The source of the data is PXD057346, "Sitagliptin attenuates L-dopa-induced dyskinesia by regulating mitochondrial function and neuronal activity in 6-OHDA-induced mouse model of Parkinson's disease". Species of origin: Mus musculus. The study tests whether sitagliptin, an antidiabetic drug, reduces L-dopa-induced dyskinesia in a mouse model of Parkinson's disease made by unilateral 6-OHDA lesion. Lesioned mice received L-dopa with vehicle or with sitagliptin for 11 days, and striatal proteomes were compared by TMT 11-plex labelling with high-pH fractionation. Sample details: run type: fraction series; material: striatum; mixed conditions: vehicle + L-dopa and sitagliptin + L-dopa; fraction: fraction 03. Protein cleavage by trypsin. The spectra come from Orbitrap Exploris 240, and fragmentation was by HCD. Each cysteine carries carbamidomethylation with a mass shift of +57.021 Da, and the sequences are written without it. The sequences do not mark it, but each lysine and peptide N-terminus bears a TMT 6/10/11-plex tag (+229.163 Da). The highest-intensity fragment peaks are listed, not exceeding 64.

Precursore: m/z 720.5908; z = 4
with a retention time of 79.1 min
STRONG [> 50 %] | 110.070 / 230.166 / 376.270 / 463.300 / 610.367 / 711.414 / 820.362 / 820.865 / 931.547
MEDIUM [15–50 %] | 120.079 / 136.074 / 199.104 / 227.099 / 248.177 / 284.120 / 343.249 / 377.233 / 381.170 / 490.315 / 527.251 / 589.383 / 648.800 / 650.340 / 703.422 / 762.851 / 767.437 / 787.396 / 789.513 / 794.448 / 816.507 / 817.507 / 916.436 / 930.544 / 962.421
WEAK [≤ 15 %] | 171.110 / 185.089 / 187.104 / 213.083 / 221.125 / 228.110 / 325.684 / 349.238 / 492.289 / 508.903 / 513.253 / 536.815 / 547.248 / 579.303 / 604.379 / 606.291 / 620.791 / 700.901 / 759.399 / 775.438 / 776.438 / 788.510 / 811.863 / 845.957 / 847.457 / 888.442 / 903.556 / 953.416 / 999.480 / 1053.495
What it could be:
#1 FW(+15.99)AHEHWGLDDPADVM(+15.99)TFSK, probable, 90%
Modifications: oxidation on W2 and oxidation on M16 | Elemental formula: C127[13C]8H189N29[15N]2O37S | Calculated mass: 2878.3790 Da | Bonds covered: 13 of 19 | Protein: 4-aminobutyrate aminotransferase, mitochondrial (Abat, P61922) | Position in protein: 338-357 | Taxon: Mus musculus | Neutral mass: 2878.334 Da
Peak annotations:
- 110.07: immonium H
- 120.08: immonium F
- 171.11: internal-GL
- 185.09: internal-DP-CO
- 213.08: internal-DP
- 230.17: intact tag
- 284.12: internal-DPA
- 349.24: a(1)
- 376.27: y(1)
- 377.23: b(1)
- 463.30: y(2)
- 508.90: b(10)³⁺
- 527.25: b(6)²⁺
- 547.25: b(11)³⁺
- 579.30: b(2)
- 610.37: y(3)
- 648.80: b(8)²⁺
- 650.34: b(3)
- 711.41: y(4)
- 759.40: a(4)
- 762.85: b(10)²⁺
- 787.40: b(4)
- 794.45: y(5)-CH4SO
- 820.36: b(11)²⁺
- 820.87: b(11)²⁺ isotope
- 888.44: a(5)
- 916.44: b(5)
- 1053.50: b(6)